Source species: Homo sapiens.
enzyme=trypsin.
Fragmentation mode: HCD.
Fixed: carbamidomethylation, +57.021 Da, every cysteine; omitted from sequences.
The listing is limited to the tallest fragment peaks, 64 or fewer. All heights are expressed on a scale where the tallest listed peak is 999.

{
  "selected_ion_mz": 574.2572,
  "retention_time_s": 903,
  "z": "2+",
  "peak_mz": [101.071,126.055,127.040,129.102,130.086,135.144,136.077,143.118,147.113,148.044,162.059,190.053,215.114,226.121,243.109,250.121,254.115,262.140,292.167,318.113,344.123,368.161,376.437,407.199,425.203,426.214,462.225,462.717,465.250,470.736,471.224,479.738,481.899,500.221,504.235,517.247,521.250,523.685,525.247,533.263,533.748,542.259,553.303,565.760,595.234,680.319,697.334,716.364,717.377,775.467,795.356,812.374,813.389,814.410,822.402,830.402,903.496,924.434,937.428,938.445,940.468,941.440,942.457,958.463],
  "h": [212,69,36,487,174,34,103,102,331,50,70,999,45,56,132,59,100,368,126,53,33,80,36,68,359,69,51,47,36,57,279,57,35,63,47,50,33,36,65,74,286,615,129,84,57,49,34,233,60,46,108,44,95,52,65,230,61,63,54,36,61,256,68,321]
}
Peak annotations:
* 147.113 = y1
* 262.140 = y2
* 425.203 = y3
* 553.303 = y4
* 716.364 = y5
* 830.402 = y6
* 958.463 = y7
* 479.738 = y7²⁺
* 190.053 = b1
* 318.113 = b2
* 129.102 = y1-H2O
* 130.086 = y1-NH3
* 407.199 = y3-H2O
* 813.389 = y6-NH3
* 941.440 = y7-NH3
* 470.736 = y7-H2O²⁺
* 471.224 = y7-NH3²⁺
* 254.115 = b2-CH4SO
* 162.059 = a1
* 542.259 = precursor-CH4SO²⁺
* 215.114 = QN-CO internal
* 243.109 = QN internal
* 292.167 = YK internal
* 101.071 = immonium Q
* 136.077 = immonium Y
ID: (+42.01)-M(+15.99)QNYKYDK
Chance of being right: 0.99
PTMs: acetylation on the N-terminus and oxidation on M1; Elemental formula: C50H74N12O17S; Organism: Homo sapiens; Measured neutral mass: 1146.500 Da; Order not shown by the fragments: none